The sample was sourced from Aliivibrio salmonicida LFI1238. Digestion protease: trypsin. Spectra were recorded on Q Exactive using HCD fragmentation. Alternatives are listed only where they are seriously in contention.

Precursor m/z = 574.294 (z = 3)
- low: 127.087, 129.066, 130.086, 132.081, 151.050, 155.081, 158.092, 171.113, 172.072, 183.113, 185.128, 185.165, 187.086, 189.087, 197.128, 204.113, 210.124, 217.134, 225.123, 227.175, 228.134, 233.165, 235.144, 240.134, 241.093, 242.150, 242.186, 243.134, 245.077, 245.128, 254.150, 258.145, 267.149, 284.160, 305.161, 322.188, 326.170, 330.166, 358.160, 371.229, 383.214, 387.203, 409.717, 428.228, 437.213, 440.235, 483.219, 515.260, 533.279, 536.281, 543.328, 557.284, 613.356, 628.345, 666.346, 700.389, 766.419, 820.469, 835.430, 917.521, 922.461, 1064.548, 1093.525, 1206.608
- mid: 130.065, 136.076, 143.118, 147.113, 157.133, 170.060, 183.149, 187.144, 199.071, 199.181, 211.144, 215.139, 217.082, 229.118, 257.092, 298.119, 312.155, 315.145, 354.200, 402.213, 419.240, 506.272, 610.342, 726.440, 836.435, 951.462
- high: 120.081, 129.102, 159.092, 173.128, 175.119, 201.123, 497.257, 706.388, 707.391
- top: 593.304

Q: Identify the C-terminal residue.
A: The residue is arginine (R).

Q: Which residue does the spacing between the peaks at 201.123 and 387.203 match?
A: The interval measures 186.080 and matches tryptophan (W), residue mass 186.079.

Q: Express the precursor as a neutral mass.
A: The expression (m/z − 1.00728) × 3 evaluates to 1719.860 Da.

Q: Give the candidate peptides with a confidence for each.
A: SLWQLGNSEISSPFR (confidence 0.99)

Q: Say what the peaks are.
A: imm F (120.08) | int. LG-CO (143.12) | y1-NH3+ (158.09) | imm W (159.09) | int. LG (171.11) | int. GN (172.07) | a2+ (173.13) | y1+ (175.12) | b2-H2O+ (183.11) | int. SE-CO (189.09) | int. SE-H2O (199.07) | b2+ (201.12) | y3++ (210.12) | int. EI-CO (215.14) | int. SE (217.08) | int. EI-H2O (225.12) | int. QL (242.15) | int. EI (243.13) | y4-NH3++ (245.13) | y2-NH3+ (305.16) | int. SEI-H2O (312.16) | int. WQ (315.15) | y2+ (322.19) | int. SEI (330.17) | b3+ (387.20) | y3-NH3+ (402.21) | y3+ (419.24) | int. LWQ (428.23) | y4+ (506.27) | b4+ (515.26) | y5+ (593.30) | b5+ (628.35) | y6+ (706.39) | y7+ (835.43) | y8+ (922.46) | y10+ (1093.53) | y11+ (1206.61)

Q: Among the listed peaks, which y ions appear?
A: y1, y2, y3, y4, y5, y6, y7, y8, y10 and y11.

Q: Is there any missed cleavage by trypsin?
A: It has none.

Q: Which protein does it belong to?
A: Phospholipase A1 (VSAL_I1995, B6EH96), residues 88 to 102.